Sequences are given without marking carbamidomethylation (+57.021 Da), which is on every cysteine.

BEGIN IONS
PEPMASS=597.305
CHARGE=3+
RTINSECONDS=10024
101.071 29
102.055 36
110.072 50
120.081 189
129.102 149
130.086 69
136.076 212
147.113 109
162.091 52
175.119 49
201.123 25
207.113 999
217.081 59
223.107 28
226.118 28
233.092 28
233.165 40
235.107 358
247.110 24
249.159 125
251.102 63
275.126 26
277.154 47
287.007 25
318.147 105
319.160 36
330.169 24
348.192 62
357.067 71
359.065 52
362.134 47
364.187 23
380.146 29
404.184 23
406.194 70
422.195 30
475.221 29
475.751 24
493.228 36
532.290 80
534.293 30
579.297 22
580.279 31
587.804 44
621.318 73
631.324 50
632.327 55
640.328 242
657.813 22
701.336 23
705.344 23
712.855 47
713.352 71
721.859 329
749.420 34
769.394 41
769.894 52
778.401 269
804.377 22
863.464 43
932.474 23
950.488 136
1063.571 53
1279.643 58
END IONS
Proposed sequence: SFLYSELSNKSKSGDK 0.99
Monoisotopic mass: 1788.8894 Da; Intensity explained: 85%; From protein: A-kinase anchor protein 4 (AKAP4, Q5JQC9)
Interpreted peaks:
imm. E: 102.06
imm. F: 120.08
y1-H2O: 129.10
y1-NH3: 130.09
imm. Y: 136.08
y1: 147.11
internal LS: 201.12
a2: 207.11
internal SE: 217.08
internal YS-CO: 223.11
internal YS-H2O: 233.09
b2: 235.11
internal LY-CO: 249.16
internal YS: 251.10
internal LY: 277.15
y3: 319.16
b3: 348.19
internal YSE-H2O: 362.13
internal LYS: 364.19
internal YSE: 380.15
y4: 406.19
y9 2+: 475.75
internal LYSE: 493.23
y10 2+: 532.29
y5: 534.29
b5-H2O: 580.28
y11-H2O 2+: 587.80
y6: 621.32
y12-H2O 2+: 631.32
y12 2+: 640.33
y13-H2O 2+: 712.86
y13-NH3 2+: 713.35
y13 2+: 721.86
y7: 749.42
y14-H2O 2+: 769.39
y14-NH3 2+: 769.89
y14 2+: 778.40
y8: 863.46
y9-H2O: 932.47
y9: 950.49
y10: 1063.57
y12: 1279.64

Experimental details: The analysed material came from Homo sapiens. Proteins were proteolysed with trypsin. Peptide fragmentation: HCD.